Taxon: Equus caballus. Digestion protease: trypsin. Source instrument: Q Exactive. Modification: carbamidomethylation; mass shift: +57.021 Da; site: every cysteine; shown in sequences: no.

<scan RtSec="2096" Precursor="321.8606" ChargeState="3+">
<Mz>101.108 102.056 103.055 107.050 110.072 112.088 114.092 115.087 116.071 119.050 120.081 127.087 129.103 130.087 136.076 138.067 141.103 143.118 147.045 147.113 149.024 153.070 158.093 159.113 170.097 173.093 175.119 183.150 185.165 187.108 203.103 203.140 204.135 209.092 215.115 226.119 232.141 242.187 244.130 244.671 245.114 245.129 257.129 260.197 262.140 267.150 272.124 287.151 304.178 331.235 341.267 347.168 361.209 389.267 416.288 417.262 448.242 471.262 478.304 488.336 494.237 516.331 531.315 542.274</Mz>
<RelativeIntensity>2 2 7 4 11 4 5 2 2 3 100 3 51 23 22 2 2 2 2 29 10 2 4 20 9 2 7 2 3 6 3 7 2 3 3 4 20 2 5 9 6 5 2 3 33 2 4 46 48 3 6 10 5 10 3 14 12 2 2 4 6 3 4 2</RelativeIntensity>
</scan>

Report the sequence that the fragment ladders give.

The uncharged mass of the precursor at m/z 321.8606 (3+) is 962.560 Da.

y series, C-terminal residue first, counted from water plus a proton (19.018):
y1 147.113: +128.095 = K
y2 262.140: +115.027 = D
y3 361.209: +99.069 = V
y4 448.242: +87.033 = S
The gap from the last y ion to the whole peptide (MH+) is 515.33, which corresponds to unidentified residues

From the N-terminus, the b series, with one proton (1.007) as its origin:
b2 304.178: +303.171 = perhaps F + R (order unknown)
b3 417.262: +113.084 = L/I
b4 516.331: +99.069 = V

Together the steps give <303.171>LVSVDK, with each open stretch written as its mass. L = Leu or Ile.

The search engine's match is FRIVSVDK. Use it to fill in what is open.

The gap of 303.171 is FR, calculated 303.170.
Peptide mass: 962.555 Da (calculated).

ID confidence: confident
Fragment annotation: 101.108 -> immonium K, 112.088 -> immonium R-17, 120.081 -> immonium F, 129.103 -> y1-18, 130.087 -> y1-17, 147.113 -> y1, 159.113 -> int(VS-28), 187.108 -> int(VS), 244.130 -> y2-18, 245.114 -> y2-17, 262.140 -> y2, 287.151 -> b2-17, 304.178 -> b2, 361.209 -> y3, 389.267 -> a3, 417.262 -> b3, 448.242 -> y4, 488.336 -> a4, 516.331 -> b4